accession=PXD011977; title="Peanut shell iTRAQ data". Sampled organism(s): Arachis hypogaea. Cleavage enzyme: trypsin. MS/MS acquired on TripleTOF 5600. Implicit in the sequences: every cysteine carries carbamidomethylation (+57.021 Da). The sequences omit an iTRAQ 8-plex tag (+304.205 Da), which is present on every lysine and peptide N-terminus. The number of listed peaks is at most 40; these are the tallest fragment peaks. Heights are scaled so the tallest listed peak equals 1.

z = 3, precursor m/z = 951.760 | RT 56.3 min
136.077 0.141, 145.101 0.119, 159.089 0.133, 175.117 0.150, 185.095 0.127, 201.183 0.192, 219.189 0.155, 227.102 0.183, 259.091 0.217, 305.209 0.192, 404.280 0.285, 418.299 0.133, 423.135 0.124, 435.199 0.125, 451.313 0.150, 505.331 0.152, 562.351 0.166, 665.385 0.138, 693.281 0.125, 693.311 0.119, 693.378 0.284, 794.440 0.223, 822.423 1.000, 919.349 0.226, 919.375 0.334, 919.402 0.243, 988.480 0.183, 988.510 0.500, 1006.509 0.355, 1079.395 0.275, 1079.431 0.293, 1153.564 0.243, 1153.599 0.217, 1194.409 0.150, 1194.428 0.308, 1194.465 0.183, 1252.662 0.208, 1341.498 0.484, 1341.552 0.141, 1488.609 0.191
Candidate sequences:
- VTGMEPSFVLFFDCPEEEMER, very strong, 99%
Theoretical neutral mass: 2852.3014 Da
Share of listed intensity explained: 61%
Peak identities: 175.117: y(1); 435.199: y(3); 693.281: y(5); 919.375: y(7); 1079.431: y(8); 1194.428: y(9); 1341.498: y(10); 404.280: b(1); 505.331: b(2); 562.351: b(3); 693.378: b(4); 822.423: b(5); 1006.509: b(7); 1153.599: b(8); 1252.662: b(9); 988.510: b(7)-H2O; 227.102: internal-EP; 259.091: internal-EE; 305.209: whole tag